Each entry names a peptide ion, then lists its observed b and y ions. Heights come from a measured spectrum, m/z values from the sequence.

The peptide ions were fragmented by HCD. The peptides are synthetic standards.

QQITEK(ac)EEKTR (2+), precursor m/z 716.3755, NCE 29
175.119	10	y1
257.124	35	b2
276.167	13	y2
370.208	13	b3
404.262	17	y3
416.730	6	y6²⁺
471.256	2	b4
481.251	5	y7²⁺
531.775	35	y8²⁺
533.304	19	y4
588.317	22	y9²⁺
600.299	2	b5
652.346	10	y10²⁺
662.347	25	y5
832.452	42	y6
961.495	33	y7
1062.543	100	y8
1175.627	71	y9
1303.685	2	y10

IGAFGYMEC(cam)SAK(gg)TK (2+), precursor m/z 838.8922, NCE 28
147.113	12	y1
171.113	25	b2
242.150	44	b3
248.160	17	y2
389.218	7	b4
446.240	4	b5
490.298	13	y3
561.336	13	y4
609.303	11	b6
616.276	7	y9²⁺
644.787	12	y10²⁺
648.367	15	y5
718.321	34	y11²⁺
753.839	10	y12²⁺
782.350	17	y13²⁺
808.398	40	y6
937.441	60	y7
1068.481	100	y8
1231.545	34	y9
1288.566	86	y10
1429.624	7	b12
1435.634	16	y11

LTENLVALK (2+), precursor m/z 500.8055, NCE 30
147.113	15	y1
215.139	33	b2
260.197	10	y2
331.234	30	y3
393.740	1	y7²⁺
430.302	17	y4
444.263	8	y8²⁺
458.225	7	b4
543.386	11	y5
571.309	3	b5
657.429	36	y6
741.414	3	b7
786.472	100	y7
887.520	79	y8

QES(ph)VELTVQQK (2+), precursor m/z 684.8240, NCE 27
147.113	30	y1
258.108	33	b2
275.171	31	y2
403.230	28	y3
502.298	44	y4
603.346	97	y5
716.430	82	y6
845.473	100	y7
1111.539	31	y9

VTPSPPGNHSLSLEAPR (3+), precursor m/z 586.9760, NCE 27
201.123	14	b2
343.209	3	y3
444.222	2	b9²⁺
472.251	2	y4
585.336	2	y5
590.807	1	y11²⁺
639.333	11	y12²⁺
672.367	6	y6
687.860	100	y13²⁺
731.376	17	y14²⁺
779.902	46	y15²⁺
785.452	4	y7
872.484	3	y8
1277.660	2	y12

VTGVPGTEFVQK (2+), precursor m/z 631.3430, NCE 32
147.113	3	y1
201.123	26	b2
258.145	29	b3
275.171	3	y2
357.213	9	b4
374.240	5	y3
453.240	26	y8²⁺
521.308	7	y4
650.351	2	y5
751.398	3	y6
808.420	7	y7
888.446	3	b9
905.473	100	y8
1061.563	7	y10
1162.610	2	y11

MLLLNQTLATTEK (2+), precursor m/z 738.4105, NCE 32
147.113	9	y1
245.132	100	b2
276.155	4	y2
358.216	48	b3
377.203	12	y3
478.251	20	y4
549.288	23	y5
662.372	17	y6
763.420	31	y7
891.478	17	y8
1005.521	68	y9
1118.605	48	y10
1231.689	27	y11

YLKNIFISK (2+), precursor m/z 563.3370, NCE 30
147.113	16	y1
234.145	44	y2
277.155	21	b2
347.229	18	y3
425.263	12	y7²⁺
481.805	27	y8²⁺
494.297	27	y4
519.293	27	b4
607.381	47	y5
632.377	7	b5
779.445	11	b6
849.519	100	y7
892.529	8	b7
962.603	20	y8
979.561	3	b8

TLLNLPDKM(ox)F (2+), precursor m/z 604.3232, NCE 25
166.086	11	y1
215.139	55	b2
313.122	7	y2
328.223	11	b3
441.217	3	y3
442.266	22	b4
497.257	15	y8²⁺
521.784	5	b9²⁺
555.350	21	b5
653.296	100	y5
766.380	47	y6
880.423	41	y7
895.525	10	b8
993.507	53	y8
1042.560	11	b9

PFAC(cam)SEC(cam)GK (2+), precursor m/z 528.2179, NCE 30
147.113	3	y1
204.134	6	y2
245.128	34	b2
316.166	12	b3
364.165	16	y3
370.639	2	y6²⁺
476.196	3	b4
479.691	4	y8²⁺
493.208	5	y4
580.240	17	y5
692.271	2	b6
740.270	32	y6
811.307	100	y7
852.302	1	b7
958.376	57	y8

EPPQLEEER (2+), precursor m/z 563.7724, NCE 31
175.119	10	y1
227.103	5	b2
304.162	16	y2
433.204	23	y3
450.725	66	y7²⁺
499.251	26	y8²⁺
562.247	48	y4
675.331	61	y5
803.389	23	y6
900.442	100	y7

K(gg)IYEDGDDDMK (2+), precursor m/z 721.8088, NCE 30
147.113	9	y1
278.153	20	y2
356.229	17	b2
393.180	6	y3
508.207	8	y4
519.293	10	b3
583.236	1	b9²⁺
623.234	2	y5
648.335	2	b4
680.256	19	y6
763.362	2	b5
795.283	19	y7
924.325	22	y8
935.411	1	b7
1050.438	2	b8
1087.388	100	y9
1165.464	5	b9
1200.473	11	y10